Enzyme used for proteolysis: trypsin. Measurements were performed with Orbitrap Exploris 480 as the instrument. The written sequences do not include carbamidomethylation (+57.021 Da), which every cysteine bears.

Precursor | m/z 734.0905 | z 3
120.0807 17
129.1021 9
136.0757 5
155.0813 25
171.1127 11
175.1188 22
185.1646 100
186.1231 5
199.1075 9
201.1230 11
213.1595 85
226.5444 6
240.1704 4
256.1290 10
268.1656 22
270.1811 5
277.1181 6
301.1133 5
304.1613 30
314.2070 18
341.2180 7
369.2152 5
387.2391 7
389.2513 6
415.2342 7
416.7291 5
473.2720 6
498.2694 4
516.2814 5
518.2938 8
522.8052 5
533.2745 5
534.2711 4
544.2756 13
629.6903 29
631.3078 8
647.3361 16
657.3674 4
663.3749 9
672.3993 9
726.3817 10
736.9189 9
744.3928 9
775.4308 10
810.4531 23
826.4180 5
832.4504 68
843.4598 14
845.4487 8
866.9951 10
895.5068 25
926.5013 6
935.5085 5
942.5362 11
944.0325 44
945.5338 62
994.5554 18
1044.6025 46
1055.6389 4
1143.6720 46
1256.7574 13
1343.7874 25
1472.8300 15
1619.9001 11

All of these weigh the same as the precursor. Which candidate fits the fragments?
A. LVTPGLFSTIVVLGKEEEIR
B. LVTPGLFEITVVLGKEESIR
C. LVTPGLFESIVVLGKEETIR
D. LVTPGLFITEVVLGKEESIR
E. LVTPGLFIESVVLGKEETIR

Selected: C, LVTPGLFESIVVLGKEETIR.

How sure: 99%
Fragment assignments: 120.0807 (immonium F), 155.0813 (internal-PG), 171.1127 (internal-GL), 175.1188 (y1), 185.1646 (a2), 186.1231 (y3-H2O++), 199.1075 (internal-TP), 201.1230 (internal-VT), 213.1595 (b2), 256.1290 (internal-TPG), 268.1656 (internal-PGL), 270.1811 (internal-VLG), 277.1181 (internal-FE), 314.2070 (b3), 369.2152 (internal-TPGL), 389.2513 (y3), 415.2342 (internal-PGLF), 416.7291 (y7++), 473.2720 (y8++), 518.2938 (y4), 522.8052 (y9++), 544.2756 (internal-PGLFE), 629.6903 (y17+++), 631.3078 (internal-PGLFES), 647.3361 (y5), 663.3749 (y18+++), 672.3993 (y12++), 736.9189 (y13++), 775.4308 (y6), 810.4531 (y14++), 832.4504 (y7), 866.9951 (y15++), 895.5068 (y16++), 926.5013 (b9-H2O), 944.0325 (y17++), 945.5338 (y8), 994.5554 (y18++), 1044.6025 (y9), 1143.6720 (y10), 1256.7574 (y11), 1343.7874 (y12), 1472.8300 (y13), 1619.9001 (y14)